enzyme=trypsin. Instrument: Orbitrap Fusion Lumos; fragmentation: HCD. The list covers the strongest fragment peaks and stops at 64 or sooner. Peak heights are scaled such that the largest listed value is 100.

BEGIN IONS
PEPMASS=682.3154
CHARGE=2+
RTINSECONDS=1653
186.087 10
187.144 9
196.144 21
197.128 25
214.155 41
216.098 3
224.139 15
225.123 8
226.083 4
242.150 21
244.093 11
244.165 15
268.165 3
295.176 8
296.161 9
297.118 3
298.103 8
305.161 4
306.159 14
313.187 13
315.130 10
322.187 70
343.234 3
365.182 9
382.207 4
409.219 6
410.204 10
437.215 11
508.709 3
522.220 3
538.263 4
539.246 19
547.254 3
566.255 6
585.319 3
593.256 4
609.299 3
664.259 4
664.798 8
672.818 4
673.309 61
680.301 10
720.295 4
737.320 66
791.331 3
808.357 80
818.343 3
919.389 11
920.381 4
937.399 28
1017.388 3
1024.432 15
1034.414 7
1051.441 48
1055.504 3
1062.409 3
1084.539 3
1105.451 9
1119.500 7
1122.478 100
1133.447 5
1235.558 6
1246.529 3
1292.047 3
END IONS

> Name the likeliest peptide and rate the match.
QLANEAGNEDFR
Probability: 99%
Other candidates: none close

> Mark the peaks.
186.087 -> internal AN, 214.155 -> a2+, 216.098 -> internal NE-CO, 224.139 -> b2-H2O+, 225.123 -> b2-NH3+, 226.083 -> internal NE-H2O, 242.150 -> b2+, 244.093 -> internal NE, 295.176 -> b3-H2O+, 296.161 -> b3-NH3+, 297.118 -> internal ANE-H2O, 305.161 -> y2-NH3+, 313.187 -> b3+, 315.130 -> internal ANE, 322.187 -> y2+, 409.219 -> b4-H2O+, 410.204 -> b4-NH3+, 437.215 -> y3+, 538.263 -> b5-H2O+, 539.246 -> b5-NH3+, 566.255 -> y4+, 609.299 -> b6-H2O+, 673.309 -> precursor-H2O++, 680.301 -> y5+, 720.295 -> y6-NH3+, 737.320 -> y6+, 791.331 -> y7-NH3+, 808.357 -> y7+, 919.389 -> y8-H2O+, 920.381 -> y8-NH3+, 937.399 -> y8+, 1024.432 -> b10-H2O+, 1034.414 -> y9-NH3+, 1051.441 -> y9+, 1105.451 -> y10-NH3+, 1122.478 -> y10+, 1235.558 -> y11+

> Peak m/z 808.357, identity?
Ion y7+ is the peak at m/z 808.357: the last 7 residues (AGNEDFR), charge 1+.

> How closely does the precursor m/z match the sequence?
m/z calculated: 682.3155. Resulting error: -0.1 ppm.

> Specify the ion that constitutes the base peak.
mz=1122.478; ion=y10+; description=the last 10 residues (ANEAGNEDFR), charge 1+

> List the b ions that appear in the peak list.
b2 and b3.